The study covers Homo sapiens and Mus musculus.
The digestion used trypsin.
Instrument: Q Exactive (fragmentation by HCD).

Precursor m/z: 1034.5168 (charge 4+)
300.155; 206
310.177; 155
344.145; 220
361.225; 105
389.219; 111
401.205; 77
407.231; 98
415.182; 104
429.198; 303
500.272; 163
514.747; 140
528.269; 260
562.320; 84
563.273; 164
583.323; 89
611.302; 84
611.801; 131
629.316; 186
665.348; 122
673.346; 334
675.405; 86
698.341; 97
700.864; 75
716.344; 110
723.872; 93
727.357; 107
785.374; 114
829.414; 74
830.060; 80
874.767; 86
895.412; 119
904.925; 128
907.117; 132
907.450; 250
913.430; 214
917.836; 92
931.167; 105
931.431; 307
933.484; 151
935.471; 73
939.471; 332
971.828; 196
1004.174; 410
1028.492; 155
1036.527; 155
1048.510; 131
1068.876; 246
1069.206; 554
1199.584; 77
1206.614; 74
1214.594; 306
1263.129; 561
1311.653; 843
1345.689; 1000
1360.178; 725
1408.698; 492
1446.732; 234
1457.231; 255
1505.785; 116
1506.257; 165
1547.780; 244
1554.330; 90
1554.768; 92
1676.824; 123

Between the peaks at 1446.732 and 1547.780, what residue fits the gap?
The interval measures 101.048 and matches threonine (T), residue mass 101.048.

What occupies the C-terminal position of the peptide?
Lysine, written K.

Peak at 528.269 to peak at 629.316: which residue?
The match is threonine (T): gap 101.047, residue mass 101.048.

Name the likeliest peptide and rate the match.
ALDEVTSSQPPPPPPPPPPTQEAQETTPSLDEELSKEAK
Reliability: confident

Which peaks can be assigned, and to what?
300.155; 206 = b3
310.177; 155 = ?
344.145; 220 = DEV internal
361.225; 105 = ?
389.219; 111 = PPPP internal
401.205; 77 = a4
407.231; 98 = ?
415.182; 104 = ?
429.198; 303 = b4
500.272; 163 = a5
514.747; 140 = ?
528.269; 260 = b5
562.320; 84 = y5
563.273; 164 = ?
583.323; 89 = PPPPPP internal
611.302; 84 = b6-18
611.801; 131 = ?
629.316; 186 = b6
665.348; 122 = ?
673.346; 334 = y12^2
675.405; 86 = y6
698.341; 97 = b7-18
700.864; 75 = ?
716.344; 110 = b7
723.872; 93 = y13^2
727.357; 107 = ?
785.374; 114 = b8-18
829.414; 74 = ?
830.060; 80 = ?
874.767; 86 = y24^3
895.412; 119 = ?
904.925; 128 = ?
907.117; 132 = y25^3
907.450; 250 = y25^3 isotope
913.430; 214 = b9-18
917.836; 92 = ?
931.167; 105 = ?
931.431; 307 = b9
933.484; 151 = y8
935.471; 73 = ?
939.471; 332 = y26^3
971.828; 196 = y27^3
1004.174; 410 = y28^3
1028.492; 155 = b10
1036.527; 155 = y29^3
1048.510; 131 = y9
1068.876; 246 = y30^3
1069.206; 554 = y30^3 isotope
1199.584; 77 = ?
1206.614; 74 = ?
1214.594; 306 = y22^2
1263.129; 561 = y23^2
1311.653; 843 = y24^2
1345.689; 1000 = y12
1360.178; 725 = y25^2
1408.698; 492 = y26^2
1446.732; 234 = y13
1457.231; 255 = y27^2
1505.785; 116 = ?
1506.257; 165 = ?
1547.780; 244 = y14
1554.330; 90 = ?
1554.768; 92 = ?
1676.824; 123 = y15

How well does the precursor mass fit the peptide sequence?
The mass error is +5.1 ppm, as the calculated m/z is 1034.5115.

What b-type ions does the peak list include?
b3, b4, b5, b6, b7, b9 and b10.

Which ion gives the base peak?
It is y12 at m/z 1345.689: the last 12 residues (PSLDEELSKEAK), charge 1+.